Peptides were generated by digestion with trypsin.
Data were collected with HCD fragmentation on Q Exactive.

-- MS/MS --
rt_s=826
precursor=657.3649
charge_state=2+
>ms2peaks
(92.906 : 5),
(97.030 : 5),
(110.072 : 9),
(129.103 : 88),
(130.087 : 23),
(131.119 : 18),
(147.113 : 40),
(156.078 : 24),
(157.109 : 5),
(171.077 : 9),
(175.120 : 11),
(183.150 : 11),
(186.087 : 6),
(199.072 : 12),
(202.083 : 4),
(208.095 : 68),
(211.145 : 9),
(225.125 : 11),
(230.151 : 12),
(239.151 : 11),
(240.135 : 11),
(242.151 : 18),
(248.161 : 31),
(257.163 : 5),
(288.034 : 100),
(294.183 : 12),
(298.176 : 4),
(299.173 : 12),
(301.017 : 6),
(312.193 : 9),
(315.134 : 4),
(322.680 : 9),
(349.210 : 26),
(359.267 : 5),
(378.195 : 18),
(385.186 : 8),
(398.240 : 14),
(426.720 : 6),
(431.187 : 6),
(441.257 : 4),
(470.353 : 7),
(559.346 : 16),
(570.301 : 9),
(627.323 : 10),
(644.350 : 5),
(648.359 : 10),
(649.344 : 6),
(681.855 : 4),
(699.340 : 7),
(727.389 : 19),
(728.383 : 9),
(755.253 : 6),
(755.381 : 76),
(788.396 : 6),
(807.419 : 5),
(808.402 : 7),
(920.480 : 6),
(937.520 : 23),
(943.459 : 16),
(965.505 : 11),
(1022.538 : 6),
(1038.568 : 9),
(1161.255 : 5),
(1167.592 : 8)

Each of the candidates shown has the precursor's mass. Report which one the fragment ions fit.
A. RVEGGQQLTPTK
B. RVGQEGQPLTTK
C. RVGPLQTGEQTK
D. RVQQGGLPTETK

The answer is B, RVGQEGQPLTTK. Matched b and y ions per candidate: 7 for A, 10 for B, 3 for C and 4 for D.

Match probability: 99%
Ion assignments:
- 129.103: y1-H2O
- 130.087: y1-NH3
- 147.113: y1
- 230.151: y2-H2O
- 239.151: b2-NH3
- 248.161: y2
- 294.183: PLT-H2O internal
- 312.193: PLT internal
- 349.210: y3
- 378.195: b7^2
- 426.720: b8^2
- 441.257: b4
- 559.346: y5
- 570.301: b5
- 627.323: b6
- 648.359: p-H2O^2
- 727.389: a7
- 755.381: b7